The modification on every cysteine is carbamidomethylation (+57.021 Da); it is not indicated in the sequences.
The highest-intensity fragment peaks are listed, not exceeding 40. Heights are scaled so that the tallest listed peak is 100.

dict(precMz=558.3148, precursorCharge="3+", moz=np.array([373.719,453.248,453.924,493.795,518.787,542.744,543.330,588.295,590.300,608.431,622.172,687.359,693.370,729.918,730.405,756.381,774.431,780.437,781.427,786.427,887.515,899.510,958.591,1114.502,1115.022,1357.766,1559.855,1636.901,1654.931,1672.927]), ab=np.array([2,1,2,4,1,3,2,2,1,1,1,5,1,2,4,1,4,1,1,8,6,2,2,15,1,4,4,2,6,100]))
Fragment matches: b4 453.248, b9(2+) 493.795, y8(2+) 518.787, b10(2+) 543.330, y4 588.295, y5 687.359, y12(2+) 729.918, b7 774.431, y13(2+) 780.437, y6 786.427, b8 887.515, y7 899.510, y11 1357.766, y13 1559.855, p 1672.927
Interpretation: LTTHAIHLVVFHER
Probability: 99%
Next best: none close
Calculated monoisotopic mass: 1671.9209 Da
Explained intensity: 77%
Cleavages seen: 9 of 13
Organism: Mus musculus

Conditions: Taxon: Mus musculus. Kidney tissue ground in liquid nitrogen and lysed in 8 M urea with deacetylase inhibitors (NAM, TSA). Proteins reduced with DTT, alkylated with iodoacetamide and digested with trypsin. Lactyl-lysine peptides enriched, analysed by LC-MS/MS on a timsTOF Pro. Protease: trypsin. Instrument used: timsTOF Pro. Charge deconvolution was applied to those fragments whose charge was readable.